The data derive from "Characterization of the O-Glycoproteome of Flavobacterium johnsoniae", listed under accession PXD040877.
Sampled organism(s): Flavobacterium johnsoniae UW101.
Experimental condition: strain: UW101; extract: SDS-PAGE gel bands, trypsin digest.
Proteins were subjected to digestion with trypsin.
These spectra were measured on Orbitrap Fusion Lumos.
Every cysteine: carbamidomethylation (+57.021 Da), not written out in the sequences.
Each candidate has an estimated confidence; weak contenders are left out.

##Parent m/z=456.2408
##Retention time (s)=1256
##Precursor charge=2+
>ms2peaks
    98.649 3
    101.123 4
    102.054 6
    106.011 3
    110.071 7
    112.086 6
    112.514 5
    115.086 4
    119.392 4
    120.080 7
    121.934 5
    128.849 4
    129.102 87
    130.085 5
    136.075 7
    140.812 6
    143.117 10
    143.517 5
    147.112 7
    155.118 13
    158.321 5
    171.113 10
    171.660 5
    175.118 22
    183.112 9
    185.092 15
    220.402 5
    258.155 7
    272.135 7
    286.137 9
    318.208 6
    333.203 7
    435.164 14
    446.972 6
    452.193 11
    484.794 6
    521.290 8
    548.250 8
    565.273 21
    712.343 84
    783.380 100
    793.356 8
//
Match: KAFIM[Dioxidation]NR
Certainty: strong, 90%
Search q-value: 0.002 | Taxon: Flavobacterium johnsoniae | Stretches of unproven order: M5-N6
Assigned peaks: imm(R-NH3) 112.086, imm(F) 120.080, y1 175.118, b2-NH3 183.112, y2-NH3 272.135, y3-NH3 435.164, y3 452.193, y4-NH3 548.250, y4 565.273, y5 712.343, y6 783.380